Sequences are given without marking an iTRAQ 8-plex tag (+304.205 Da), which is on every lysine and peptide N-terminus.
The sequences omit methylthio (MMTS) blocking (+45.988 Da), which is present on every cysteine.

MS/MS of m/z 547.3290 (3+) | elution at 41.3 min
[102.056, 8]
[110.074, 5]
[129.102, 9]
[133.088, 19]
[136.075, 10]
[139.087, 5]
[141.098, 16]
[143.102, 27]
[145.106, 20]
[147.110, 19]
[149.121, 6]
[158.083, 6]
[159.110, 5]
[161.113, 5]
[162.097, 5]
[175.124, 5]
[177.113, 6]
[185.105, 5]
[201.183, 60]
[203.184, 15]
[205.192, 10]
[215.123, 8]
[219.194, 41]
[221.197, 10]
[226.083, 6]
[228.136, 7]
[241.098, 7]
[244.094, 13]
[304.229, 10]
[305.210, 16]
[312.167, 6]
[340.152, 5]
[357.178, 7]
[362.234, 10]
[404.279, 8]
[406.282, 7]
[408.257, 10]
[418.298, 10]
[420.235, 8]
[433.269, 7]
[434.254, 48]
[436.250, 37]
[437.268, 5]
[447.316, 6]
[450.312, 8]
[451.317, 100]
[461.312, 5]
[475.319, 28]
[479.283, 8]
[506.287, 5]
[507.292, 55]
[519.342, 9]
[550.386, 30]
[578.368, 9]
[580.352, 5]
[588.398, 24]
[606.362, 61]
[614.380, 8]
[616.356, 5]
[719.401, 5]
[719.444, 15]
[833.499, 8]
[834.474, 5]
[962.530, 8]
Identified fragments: 451.32 y1 | 550.39 y2 | 436.25 b1 | 507.29 b2 | 606.36 b3 | 719.44 b4 | 833.50 b5 | 962.53 b6 | 408.26 a1 | 578.37 a3 | 357.18 internal LNE | 102.06 imm E
Assignment: MAVLNEQVK (99%)
Theoretical neutral mass: 1638.9588 Da; Precursor mass error: +3.9 ppm; Backbone bonds with an ion: 8 of 8; Protein: Nuclear autoantigenic sperm protein (NASP, P49321); Species: Homo sapiens; Observed mass: 1638.965 Da; Order not fixed by the main ion series: none

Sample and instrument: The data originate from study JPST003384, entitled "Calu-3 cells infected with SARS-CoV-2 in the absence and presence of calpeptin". The origin of the sample is Homo sapiens. Sample conditions: strain: Calu-3; material: cells. Digestion: trypsin. Spectrometer: TripleTOF 5600.